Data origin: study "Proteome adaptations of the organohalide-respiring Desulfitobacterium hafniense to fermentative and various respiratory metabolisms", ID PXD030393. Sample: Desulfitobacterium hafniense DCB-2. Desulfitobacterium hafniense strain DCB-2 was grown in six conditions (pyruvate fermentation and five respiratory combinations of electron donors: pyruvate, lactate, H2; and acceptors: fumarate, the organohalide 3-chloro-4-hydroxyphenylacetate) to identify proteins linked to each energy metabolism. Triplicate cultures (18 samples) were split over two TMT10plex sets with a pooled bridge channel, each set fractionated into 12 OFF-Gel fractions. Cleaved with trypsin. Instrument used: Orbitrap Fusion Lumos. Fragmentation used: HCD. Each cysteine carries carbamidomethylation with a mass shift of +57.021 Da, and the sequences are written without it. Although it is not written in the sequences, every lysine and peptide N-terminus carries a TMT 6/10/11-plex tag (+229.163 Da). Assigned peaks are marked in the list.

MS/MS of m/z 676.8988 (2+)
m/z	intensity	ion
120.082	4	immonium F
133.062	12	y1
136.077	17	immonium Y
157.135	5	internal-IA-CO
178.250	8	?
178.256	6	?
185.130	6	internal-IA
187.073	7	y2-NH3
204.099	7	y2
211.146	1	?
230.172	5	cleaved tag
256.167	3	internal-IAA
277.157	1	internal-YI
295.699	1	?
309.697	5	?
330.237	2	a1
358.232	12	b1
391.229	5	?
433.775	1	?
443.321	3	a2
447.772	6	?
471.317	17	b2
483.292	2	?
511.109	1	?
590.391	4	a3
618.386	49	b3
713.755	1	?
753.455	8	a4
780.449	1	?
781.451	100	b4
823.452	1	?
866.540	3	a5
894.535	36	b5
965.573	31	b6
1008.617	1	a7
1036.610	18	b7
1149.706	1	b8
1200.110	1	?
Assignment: QLFYIAALAN - 99%
Monoisotopic mass: 1351.7703 Da
Precursor mass error: +9.4 ppm
Explained intensity: 90%
Cleavages seen: 9 of 9
Observed mass: 1351.783 Da